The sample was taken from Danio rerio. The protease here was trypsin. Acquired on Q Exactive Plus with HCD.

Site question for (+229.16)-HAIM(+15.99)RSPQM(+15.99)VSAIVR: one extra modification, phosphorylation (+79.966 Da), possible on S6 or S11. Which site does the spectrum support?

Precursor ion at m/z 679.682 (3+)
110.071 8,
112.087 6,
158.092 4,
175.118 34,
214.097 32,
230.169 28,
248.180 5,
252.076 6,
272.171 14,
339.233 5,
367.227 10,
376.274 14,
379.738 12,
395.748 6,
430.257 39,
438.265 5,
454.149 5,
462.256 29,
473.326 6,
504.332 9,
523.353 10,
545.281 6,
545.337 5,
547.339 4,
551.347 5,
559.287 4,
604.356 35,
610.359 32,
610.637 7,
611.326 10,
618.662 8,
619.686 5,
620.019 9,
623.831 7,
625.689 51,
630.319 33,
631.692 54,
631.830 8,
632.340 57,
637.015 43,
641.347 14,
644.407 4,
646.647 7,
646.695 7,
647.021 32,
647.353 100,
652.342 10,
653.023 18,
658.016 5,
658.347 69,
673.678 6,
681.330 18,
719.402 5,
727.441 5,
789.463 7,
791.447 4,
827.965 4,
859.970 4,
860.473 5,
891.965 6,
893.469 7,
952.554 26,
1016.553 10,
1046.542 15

A fit to y_5 at 545.337, y_7 at 791.447 and y_9 at 1016.553 is obtained with S6 and not with S11. The location is S6: (+229.16)-HAIM(+15.99)RS(+79.97)PQM(+15.99)VSAIVR.

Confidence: near certain
Matched peaks:
175.118 → y_1
545.337 → y_5
644.407 → y_6
791.447 → y_7
1016.553 → y_9
367.227 → b_1
438.265 → b_2
551.347 → b_3
158.092 → y_1-NH3
727.441 → y_7-CH4SO
952.554 → y_9-CH4SO
462.256 → b_6-H3PO4++
339.233 → a_1
523.353 → a_3
647.021 → precursor-H3PO4+++
658.347 → precursor-CH4SO+++
673.678 → precursor-H2O+++
110.071 → imm H
112.087 → imm R-NH3
230.169 → tag ion